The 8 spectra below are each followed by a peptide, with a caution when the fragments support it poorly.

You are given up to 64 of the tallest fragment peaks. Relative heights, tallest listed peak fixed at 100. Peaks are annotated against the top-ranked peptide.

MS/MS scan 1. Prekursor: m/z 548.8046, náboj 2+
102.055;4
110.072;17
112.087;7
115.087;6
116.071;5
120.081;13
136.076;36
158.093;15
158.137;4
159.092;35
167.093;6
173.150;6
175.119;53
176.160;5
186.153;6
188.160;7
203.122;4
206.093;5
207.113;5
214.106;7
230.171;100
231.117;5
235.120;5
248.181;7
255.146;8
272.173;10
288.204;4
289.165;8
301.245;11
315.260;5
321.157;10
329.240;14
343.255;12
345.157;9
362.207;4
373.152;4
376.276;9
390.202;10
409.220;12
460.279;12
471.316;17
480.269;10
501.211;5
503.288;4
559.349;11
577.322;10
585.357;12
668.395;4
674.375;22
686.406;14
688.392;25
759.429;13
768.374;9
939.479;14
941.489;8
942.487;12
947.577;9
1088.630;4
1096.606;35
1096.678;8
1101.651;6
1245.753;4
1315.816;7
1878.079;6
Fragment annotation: 102.055 (imm(E)); 112.087 (imm(R-NH3)); 136.076 (imm(Y)); 158.093 (y1-NH3+); 175.119 (y1+); 230.171 (tag ion); 301.245 (a1+); 321.157 (y2-NH3+); 329.240 (b1+); 409.220 (y3+); 460.279 (b2+); 559.349 (b3+); 688.392 (b4+); 759.429 (b5+); 768.374 (y6+); 1096.606 (p+)
First choice: (+229.16)-VMVEAYR [likely, 75%]

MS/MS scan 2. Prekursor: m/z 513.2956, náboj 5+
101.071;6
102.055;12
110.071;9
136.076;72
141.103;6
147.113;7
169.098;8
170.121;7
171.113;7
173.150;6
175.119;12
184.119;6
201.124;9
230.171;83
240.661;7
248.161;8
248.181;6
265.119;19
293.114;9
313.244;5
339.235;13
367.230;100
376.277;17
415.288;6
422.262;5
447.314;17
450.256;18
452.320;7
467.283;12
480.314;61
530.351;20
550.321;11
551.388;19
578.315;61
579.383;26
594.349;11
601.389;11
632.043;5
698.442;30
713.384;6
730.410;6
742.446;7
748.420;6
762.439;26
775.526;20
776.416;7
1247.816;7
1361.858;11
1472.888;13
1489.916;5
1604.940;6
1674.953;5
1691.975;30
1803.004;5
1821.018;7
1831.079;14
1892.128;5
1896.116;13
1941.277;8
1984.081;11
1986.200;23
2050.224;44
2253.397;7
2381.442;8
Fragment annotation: none
First choice: no peptide assigned

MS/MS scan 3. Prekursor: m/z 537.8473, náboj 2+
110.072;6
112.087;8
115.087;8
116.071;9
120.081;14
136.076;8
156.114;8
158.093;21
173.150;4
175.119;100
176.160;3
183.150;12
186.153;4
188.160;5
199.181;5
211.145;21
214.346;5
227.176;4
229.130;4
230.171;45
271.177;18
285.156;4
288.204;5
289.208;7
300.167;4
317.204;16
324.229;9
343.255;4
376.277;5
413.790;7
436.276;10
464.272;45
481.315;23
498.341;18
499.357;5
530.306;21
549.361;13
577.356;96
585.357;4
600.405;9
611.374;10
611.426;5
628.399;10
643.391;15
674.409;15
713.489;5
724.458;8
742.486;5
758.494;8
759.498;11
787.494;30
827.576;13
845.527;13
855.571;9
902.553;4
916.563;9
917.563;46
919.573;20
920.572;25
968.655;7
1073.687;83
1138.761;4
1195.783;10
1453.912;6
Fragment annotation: 112.087 (imm(R-NH3)); 120.081 (imm(F)); 158.093 (y1-NH3+); 175.119 (y1+); 183.150 (internal LP-CO); 199.181 (internal LI-CO); 211.145 (internal LP); 227.176 (internal LI); 230.171 (tag ion); 271.177 (y2-NH3+); 288.204 (y2+); 289.208 (a1+); 317.204 (b1+); 324.229 (internal LPL); 436.276 (a2+); 464.272 (b2+); 481.315 (y4-NH3+); 498.341 (y4+); 549.361 (a3+); 577.356 (b3+); 611.426 (y5+); 674.409 (b4+); 758.494 (y6+); 759.498 (a5+); 787.494 (b5+)
First choice: (+229.16)-SFLPLIR [possible, 55%]; or (+229.16)-SFIPLLR [unlikely, 10%]; or (+229.16)-SFLPILR [unlikely, 10%]
Mass alone cannot separate the I and L versions.

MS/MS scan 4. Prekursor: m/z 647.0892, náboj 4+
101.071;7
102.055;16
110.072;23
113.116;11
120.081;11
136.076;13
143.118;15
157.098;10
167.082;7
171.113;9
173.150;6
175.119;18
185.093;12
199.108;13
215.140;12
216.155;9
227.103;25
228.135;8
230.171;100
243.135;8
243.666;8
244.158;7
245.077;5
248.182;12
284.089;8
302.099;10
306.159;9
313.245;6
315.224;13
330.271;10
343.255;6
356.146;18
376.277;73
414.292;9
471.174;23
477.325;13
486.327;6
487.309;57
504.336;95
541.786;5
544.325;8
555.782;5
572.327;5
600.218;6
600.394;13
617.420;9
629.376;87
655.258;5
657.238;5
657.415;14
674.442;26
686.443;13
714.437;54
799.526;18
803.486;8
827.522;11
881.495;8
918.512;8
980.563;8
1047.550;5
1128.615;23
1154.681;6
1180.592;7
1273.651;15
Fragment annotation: none
First choice: none found

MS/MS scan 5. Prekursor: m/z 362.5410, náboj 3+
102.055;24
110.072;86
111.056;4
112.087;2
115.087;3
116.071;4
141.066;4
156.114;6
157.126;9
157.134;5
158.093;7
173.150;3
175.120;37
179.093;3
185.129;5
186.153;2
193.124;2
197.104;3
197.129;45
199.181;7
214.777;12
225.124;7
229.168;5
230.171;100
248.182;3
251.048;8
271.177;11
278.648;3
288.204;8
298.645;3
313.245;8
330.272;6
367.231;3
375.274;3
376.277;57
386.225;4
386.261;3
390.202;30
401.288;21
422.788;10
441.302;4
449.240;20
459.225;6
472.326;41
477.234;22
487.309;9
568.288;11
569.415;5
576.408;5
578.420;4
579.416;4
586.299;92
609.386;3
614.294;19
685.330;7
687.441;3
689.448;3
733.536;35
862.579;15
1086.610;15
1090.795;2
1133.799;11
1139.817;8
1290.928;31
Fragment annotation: 110.072 (imm(H)); 112.087 (imm(R-NH3)); 157.134 (internal AL-CO); 158.093 (y1-NH3+); 175.120 (y1+); 185.129 (internal AL); 230.171 (tag ion); 271.177 (y2-NH3+); 288.204 (y2+); 298.645 (b3-H2O++); 390.202 (b1+); 401.288 (y3+); 449.240 (a2+); 459.225 (b2-H2O+); 472.326 (y4+); 477.234 (b2+); 586.299 (a3+); 609.386 (y5+); 614.294 (b3+); 685.330 (b4+)
First choice: (+229.16)-C(+57.02)SHALIR [probable, 90%]
Calculated mass: 1084.6014 Da
Precursor error: -0.2 ppm
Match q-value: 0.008
Order not fixed by the main ion series: none

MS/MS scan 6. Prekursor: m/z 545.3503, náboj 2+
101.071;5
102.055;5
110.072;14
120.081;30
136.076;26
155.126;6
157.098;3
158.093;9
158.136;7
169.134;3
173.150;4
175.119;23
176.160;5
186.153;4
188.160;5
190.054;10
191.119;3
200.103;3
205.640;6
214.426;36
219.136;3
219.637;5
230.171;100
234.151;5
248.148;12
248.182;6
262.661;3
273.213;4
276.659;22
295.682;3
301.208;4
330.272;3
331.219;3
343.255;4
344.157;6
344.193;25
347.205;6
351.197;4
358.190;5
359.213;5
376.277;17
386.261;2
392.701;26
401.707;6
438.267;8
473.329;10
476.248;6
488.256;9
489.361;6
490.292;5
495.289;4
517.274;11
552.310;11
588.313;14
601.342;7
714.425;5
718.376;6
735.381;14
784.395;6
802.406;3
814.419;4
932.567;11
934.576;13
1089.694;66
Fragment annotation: none
First choice: no reliable match

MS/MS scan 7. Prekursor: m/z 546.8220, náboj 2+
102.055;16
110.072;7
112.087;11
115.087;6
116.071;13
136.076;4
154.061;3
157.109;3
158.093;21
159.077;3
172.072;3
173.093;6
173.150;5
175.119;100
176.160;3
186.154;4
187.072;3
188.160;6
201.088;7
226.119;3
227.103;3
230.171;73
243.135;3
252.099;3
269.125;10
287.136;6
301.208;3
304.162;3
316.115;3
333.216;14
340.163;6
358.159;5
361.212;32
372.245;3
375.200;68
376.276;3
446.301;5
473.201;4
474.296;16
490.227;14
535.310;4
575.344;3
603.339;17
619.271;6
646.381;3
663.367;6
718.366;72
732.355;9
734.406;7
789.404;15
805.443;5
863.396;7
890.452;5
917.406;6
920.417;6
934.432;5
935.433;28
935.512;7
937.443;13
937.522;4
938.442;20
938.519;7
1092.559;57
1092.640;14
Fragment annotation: 112.087 (imm(R-NH3)); 136.076 (imm(Y)); 157.109 (y1-H2O+); 158.093 (y1-NH3+); 175.119 (y1+); 230.171 (tag ion); 301.208 (b1+); 372.245 (b2+); 535.310 (b3+); 663.367 (b4+); 734.406 (b5+); 805.443 (b6+); 1092.640 (p+)
First choice: (+229.16)-AAYQAAIR [likely, 80%]

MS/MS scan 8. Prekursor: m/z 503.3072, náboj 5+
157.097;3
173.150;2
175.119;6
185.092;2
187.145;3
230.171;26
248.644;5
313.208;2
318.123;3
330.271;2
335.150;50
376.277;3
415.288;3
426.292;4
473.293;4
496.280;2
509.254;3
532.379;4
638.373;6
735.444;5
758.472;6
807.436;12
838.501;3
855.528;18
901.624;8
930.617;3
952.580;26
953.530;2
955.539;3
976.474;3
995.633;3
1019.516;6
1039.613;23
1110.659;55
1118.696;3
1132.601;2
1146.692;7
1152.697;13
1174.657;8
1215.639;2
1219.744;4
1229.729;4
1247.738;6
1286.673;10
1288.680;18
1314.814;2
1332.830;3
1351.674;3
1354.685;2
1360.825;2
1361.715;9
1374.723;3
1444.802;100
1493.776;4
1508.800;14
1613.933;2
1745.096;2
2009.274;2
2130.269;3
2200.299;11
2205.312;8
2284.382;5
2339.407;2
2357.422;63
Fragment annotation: none
First choice: none found

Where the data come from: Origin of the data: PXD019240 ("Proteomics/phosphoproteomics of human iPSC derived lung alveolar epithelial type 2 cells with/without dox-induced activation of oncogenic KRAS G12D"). Taxonomy: Homo sapiens. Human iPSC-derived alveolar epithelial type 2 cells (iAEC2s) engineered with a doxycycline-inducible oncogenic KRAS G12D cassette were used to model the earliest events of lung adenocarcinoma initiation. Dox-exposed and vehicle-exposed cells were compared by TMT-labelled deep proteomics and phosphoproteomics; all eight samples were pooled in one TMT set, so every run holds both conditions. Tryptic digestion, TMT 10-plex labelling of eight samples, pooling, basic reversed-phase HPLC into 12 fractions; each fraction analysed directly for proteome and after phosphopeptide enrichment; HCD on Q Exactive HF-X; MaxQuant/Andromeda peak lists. The peptides result from digestion with trypsin. Data were collected on Q Exactive HF-X. Charge deconvolution was applied to those fragments whose charge was readable.